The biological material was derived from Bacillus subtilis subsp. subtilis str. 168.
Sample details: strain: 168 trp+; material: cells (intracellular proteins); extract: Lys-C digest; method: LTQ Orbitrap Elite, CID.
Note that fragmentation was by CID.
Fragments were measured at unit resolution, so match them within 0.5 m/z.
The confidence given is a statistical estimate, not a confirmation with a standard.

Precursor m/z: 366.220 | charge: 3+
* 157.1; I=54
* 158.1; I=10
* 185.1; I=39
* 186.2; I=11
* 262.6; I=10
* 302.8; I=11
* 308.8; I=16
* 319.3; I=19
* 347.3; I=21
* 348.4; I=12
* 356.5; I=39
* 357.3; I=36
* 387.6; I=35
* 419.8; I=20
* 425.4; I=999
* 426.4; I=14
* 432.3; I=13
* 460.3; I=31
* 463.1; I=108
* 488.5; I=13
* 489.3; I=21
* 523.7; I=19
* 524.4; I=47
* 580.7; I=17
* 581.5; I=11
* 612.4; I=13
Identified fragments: 347.3 = y3+ +LSK; 460.3 = y4+ +L; 524.4 = b4+; 489.3 = y8-H2O++
Call: TREHILLSK
Assignment confidence: 0.90
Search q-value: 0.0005; Measured neutral mass: 1095.638 Da; Residues the ladder does not order: T1-H4, L7-K9